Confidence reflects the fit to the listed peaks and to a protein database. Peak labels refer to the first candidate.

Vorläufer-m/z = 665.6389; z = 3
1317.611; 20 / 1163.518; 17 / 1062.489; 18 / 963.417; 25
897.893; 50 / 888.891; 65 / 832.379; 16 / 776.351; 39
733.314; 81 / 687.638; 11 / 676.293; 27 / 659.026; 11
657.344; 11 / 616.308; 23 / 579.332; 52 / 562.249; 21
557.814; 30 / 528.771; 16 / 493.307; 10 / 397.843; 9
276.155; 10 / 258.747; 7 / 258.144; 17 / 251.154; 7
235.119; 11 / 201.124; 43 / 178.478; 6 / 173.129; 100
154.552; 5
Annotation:
276.155 → y2 +EK
562.249 → y6
676.293 → y7 +N
733.314 → y8 +G
832.379 → y9 +V
1317.611 → y13
776.351 → y15(2+) +PH
897.893 → y17(2+) +EN
201.124 → b2 +TV
1163.518 → b10
258.144 → y2-H2O
888.891 → y17-H2O(2+)
173.129 → a2
235.119 → PH internal
Best candidate: TVENPHLENEVGNGGGDEK (0.90)
Modifications: none
Formula: C81H127N25O34
Matched intensity: 68%
Backbone bonds with an ion: 8 of 18
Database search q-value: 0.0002
Precursor neutral mass: 1993.895 Da

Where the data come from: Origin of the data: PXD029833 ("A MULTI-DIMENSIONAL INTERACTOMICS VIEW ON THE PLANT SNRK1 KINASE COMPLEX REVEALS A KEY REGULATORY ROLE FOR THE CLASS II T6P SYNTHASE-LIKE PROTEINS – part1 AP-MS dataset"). Organism of origin: Arabidopsis thaliana. Digested with trypsin.